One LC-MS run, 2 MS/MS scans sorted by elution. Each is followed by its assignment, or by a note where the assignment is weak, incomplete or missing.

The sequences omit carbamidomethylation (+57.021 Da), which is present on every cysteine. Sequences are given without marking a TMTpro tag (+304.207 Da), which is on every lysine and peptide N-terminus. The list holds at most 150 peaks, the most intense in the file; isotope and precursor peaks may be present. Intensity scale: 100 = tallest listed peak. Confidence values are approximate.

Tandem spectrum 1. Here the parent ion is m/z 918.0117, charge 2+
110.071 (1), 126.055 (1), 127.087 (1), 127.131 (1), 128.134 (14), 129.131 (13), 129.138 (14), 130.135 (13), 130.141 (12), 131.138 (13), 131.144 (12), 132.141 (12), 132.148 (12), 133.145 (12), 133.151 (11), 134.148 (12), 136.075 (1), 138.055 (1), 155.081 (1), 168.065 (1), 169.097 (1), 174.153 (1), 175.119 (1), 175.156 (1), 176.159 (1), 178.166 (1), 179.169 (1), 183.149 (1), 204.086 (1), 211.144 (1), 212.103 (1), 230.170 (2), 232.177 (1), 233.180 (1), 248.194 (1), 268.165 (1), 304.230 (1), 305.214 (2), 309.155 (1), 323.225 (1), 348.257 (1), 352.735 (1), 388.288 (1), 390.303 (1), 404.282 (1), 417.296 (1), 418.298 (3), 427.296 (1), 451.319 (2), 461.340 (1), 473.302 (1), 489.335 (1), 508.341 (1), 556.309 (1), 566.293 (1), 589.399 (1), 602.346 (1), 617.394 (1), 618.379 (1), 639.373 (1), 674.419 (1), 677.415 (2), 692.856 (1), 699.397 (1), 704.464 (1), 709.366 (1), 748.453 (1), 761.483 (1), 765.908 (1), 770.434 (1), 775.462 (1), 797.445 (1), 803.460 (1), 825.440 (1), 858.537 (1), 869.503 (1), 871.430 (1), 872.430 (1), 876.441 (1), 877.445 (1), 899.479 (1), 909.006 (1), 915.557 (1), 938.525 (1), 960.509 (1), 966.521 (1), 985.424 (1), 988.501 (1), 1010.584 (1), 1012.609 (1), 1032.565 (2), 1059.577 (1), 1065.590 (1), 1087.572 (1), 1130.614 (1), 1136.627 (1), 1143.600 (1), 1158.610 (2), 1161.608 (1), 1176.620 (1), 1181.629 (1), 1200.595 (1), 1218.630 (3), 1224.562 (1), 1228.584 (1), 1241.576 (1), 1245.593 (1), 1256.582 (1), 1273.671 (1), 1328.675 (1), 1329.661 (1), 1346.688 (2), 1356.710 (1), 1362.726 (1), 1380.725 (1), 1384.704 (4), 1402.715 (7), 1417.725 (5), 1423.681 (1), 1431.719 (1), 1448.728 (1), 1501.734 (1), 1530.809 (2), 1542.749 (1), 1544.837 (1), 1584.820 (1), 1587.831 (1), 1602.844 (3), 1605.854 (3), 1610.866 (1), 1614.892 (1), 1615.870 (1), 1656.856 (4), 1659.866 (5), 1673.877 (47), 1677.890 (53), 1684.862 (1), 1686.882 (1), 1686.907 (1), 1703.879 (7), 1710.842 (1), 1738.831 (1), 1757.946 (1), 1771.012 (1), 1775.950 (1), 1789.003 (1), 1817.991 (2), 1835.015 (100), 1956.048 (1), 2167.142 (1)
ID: LAQGEYVAPEK plus a sodium ion in place of a proton (+21.982 Da), site not determined
Chance of being right: 40%
Runners-up: other, probability 60%
Neutral mass: 1834.009 Da
Peak labels: precursor = 1835.015, reporter ion = 128.134, reporter ion = 129.138, reporter ion = 131.138, reporter ion = 129.131, reporter ion = 130.135, reporter ion = 132.148, reporter ion = 130.141, reporter ion = 133.145, reporter ion = 132.141, reporter ion = 134.148, reporter ion = 131.144, reporter ion = 133.151, y10 = 1417.725, b10 = 1384.704, y8 = 1218.630, b1 = 418.298, y6 = 1032.565, whole tag = 305.214, y1 = 451.319, y9 = 1346.688, a10 = 1356.710, y4 = 770.434, y3 = 699.397, b2 = 489.335, precursor-H2O(2+) = 909.006, a1 = 390.303, b7 = 1065.590, b5 = 803.460, b8 = 1136.627, b6 = 966.521, b3 = 617.394, y9-NH3 = 1329.661, y5 = 869.503, y7 = 1161.608, y10(2+) = 709.366, y9-H2O = 1328.675, y2 = 602.346, b4 = 674.419, a3 = 589.399, a6 = 938.525, a5 = 775.462, a2 = 461.340, y7-H2O = 1143.600, Y immonium = 136.075, reporter ion = 127.131

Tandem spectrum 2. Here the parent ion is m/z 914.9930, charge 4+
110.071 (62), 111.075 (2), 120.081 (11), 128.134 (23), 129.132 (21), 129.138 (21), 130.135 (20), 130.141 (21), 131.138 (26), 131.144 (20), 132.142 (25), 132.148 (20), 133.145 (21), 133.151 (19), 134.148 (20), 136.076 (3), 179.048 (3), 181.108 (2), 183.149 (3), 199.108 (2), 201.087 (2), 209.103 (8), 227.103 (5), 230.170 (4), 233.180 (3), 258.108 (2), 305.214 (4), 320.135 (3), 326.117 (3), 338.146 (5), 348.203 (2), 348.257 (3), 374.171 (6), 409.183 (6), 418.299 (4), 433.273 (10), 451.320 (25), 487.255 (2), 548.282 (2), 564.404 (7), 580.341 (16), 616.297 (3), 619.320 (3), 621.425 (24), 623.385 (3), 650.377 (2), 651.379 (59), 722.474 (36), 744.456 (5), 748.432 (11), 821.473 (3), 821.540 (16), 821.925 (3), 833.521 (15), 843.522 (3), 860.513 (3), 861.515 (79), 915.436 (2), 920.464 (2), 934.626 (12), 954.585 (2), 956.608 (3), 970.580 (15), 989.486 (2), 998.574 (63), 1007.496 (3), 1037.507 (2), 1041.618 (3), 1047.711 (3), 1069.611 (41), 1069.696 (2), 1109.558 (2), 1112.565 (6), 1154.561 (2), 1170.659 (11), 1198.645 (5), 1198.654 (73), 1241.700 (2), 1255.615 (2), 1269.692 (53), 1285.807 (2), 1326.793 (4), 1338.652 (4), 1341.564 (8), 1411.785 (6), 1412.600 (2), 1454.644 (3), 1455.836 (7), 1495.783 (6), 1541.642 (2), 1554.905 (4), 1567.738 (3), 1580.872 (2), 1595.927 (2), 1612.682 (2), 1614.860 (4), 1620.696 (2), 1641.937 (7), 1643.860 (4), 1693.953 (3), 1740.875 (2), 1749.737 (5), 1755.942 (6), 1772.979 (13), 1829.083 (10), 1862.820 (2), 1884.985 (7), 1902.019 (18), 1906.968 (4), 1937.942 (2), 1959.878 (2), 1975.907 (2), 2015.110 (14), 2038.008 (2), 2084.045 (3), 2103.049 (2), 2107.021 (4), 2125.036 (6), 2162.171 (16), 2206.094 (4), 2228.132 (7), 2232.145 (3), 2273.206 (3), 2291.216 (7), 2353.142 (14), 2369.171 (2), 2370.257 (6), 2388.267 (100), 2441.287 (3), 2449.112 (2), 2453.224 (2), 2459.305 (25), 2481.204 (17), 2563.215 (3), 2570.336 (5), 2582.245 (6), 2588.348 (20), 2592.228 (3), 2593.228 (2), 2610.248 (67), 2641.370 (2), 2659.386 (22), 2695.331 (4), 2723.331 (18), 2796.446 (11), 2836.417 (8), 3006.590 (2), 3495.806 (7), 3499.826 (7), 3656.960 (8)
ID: QFAPIHAEAPEFIEMSVEQEILVTGIK with a sodium ion in place of a proton (+21.982 Da); the site is not settled
Chance of being right: 90%
Neutral mass: 3655.943 Da
Peak labels: y18 = 2388.267, b5 = 861.515, b8 = 1198.654, b20 = 2610.248, b6 = 998.574, H immonium = 110.071, b3 = 651.379, b9 = 1269.692, b7 = 1069.611, y4 = 722.474, reporter ion = 131.138, y1 = 451.320, y19 = 2459.305, reporter ion = 132.142, y3 = 621.425, reporter ion = 128.134, y21 = 2659.386, reporter ion = 129.132, reporter ion = 133.145, reporter ion = 129.138, reporter ion = 130.141, reporter ion = 132.148, reporter ion = 130.135, reporter ion = 134.148, y20 = 2588.348, reporter ion = 131.144, reporter ion = 133.151, y14 = 1902.019, b21 = 2723.331, b19 = 2481.204, y5 = 821.540, y16 = 2162.171, b2 = 580.341, a6 = 970.580, a5 = 833.521, y15 = 2015.110, b18 = 2353.142, y13 = 1772.979, y6 = 934.626, b4 = 748.432, F immonium = 120.081, y22 = 2796.446, a8 = 1170.659, b1 = 433.273, internal-HA = 209.103, b22 = 2836.417, precursor = 3656.960, y10 = 1455.836, y2 = 564.404, b14 = 1884.985, y17 = 2291.216, y12 = 1641.937, internal-PEF = 374.171, b11 = 1495.783, a20 = 2582.245, y18-H2O = 2370.257, b13 = 1755.942, internal-HAEA = 409.183, internal-PE = 227.103, y20-H2O = 2570.336, internal-HAE = 338.146, whole tag = 305.214, y11 = 1554.905, a21 = 2695.331, internal-HAE-H2O = 320.135, b12(2+) = 821.925, b20-H2O = 2592.228, a3 = 623.385, y7 = 1047.711, internal-PEFIE = 616.297, internal-PIHAEA = 619.320, a7 = 1041.618, y17-H2O = 2273.206, y12(2+) = 821.473, y19-H2O = 2441.287, a9 = 1241.700, internal-HA-CO = 181.108, H immonium 13C = 111.075, internal-PIHAE = 548.282, y21-H2O = 2641.370, y24 = 3006.590, internal-PIH = 348.203, internal-PEFI = 487.255, internal-AE = 201.087, a19 = 2453.224, b20-H2O 13C = 2593.228, internal-QE = 258.108, internal-PE-CO = 199.108, b16 = 2103.049

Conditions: Sample source (organism): Rattus norvegicus. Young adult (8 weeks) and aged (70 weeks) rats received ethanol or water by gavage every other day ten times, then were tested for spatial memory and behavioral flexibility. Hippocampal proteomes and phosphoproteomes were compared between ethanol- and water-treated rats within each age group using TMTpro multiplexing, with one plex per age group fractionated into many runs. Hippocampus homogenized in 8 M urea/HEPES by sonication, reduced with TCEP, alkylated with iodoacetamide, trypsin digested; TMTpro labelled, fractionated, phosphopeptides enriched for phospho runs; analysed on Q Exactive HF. Recorded for this sample: material: hippocampus; time: aged (70 weeks old at start); tmt mix: ethanol gavage and water gavage rats; fraction: 24. The digesting enzyme was trypsin. The spectra were recorded on Q Exactive HF.